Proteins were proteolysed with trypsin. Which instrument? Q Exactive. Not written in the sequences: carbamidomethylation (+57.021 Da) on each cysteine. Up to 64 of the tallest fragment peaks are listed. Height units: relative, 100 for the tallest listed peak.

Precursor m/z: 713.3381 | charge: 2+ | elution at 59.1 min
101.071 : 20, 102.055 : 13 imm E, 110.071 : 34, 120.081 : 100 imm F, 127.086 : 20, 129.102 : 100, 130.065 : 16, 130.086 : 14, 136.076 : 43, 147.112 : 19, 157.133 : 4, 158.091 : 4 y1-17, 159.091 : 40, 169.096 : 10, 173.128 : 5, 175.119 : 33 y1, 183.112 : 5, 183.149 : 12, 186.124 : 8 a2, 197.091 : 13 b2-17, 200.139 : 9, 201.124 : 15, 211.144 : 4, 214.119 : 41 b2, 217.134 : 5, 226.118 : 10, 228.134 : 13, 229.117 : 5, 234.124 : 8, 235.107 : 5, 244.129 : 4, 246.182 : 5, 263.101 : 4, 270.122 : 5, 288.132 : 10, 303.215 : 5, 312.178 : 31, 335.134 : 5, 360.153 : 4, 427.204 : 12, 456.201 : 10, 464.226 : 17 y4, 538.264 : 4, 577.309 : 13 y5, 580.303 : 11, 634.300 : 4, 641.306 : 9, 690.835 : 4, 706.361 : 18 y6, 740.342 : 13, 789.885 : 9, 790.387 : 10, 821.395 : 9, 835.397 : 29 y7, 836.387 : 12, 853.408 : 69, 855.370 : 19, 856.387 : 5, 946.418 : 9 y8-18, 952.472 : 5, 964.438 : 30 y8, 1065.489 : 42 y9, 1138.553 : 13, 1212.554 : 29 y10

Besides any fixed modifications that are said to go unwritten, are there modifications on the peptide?
No.

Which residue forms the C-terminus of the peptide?
R, arginine.

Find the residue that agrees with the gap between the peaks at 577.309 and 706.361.
Between the peaks lies a gap of 129.052, matching glutamate (E), for which the residue mass is 129.043.

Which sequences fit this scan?
VNFTEEEISAMR (0.99)